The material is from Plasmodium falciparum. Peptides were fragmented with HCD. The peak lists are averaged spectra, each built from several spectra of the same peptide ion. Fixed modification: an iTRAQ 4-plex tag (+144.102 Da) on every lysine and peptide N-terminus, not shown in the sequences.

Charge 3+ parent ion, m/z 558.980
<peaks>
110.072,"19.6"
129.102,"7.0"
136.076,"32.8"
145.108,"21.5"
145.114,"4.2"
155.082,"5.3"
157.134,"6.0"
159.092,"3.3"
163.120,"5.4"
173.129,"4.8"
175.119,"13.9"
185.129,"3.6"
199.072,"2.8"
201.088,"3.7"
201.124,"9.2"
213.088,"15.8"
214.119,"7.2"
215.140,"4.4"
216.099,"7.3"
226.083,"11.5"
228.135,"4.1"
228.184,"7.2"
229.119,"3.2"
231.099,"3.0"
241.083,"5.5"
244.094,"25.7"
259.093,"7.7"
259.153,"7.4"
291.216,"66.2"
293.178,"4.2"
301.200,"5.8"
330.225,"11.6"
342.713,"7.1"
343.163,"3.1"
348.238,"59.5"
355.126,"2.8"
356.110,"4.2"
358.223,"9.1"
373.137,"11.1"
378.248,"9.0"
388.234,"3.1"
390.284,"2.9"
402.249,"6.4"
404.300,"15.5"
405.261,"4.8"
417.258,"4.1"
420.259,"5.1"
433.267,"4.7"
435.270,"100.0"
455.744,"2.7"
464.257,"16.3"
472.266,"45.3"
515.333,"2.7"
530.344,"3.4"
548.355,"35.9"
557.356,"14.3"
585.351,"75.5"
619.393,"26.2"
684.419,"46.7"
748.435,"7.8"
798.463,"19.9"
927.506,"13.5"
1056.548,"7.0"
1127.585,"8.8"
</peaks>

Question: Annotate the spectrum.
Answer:
291.22,y1 +K
348.24,y2 +G
435.27,y3 +S
548.36,y4 +L
619.39,y5 +A
748.44,y6 +E
259.15,b1 +N
358.22,b2 +V
472.27,b3 +N
585.35,b4 +L
684.42,b5 +V
798.46,b6 +N
927.51,b7 +E
1056.55,b8 +E
1127.59,b9 +A
417.26,y3-H2O
530.34,y4-H2O
330.23,a2
557.36,a4
157.13,int(AL-CO)
173.13,int(LS-CO)
185.13,int(AL)
201.09,int(EA)
201.12,int(LS)
214.12,int(VN)
216.10,int(NE-CO)
226.08,int(NE-H2O)
228.14,int(NL)
231.10,int(EE-CO)
241.08,int(EE-H2O)
244.09,int(NE)
259.09,int(EE)
343.16,int(VNE)
355.13,int(NEE-H2O)
373.14,int(NEE)
145.11,intact tag

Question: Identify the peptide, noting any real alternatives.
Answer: NVNLVNEEALSGK - 0.99

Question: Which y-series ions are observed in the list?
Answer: y1, y2, y3, y4, y5 and y6.

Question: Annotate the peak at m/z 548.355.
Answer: m/z 548.355 is y4: the last 4 residues (LSGK), charge 1+.

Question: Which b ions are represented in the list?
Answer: b1, b2, b3, b4, b5, b6, b7, b8 and b9.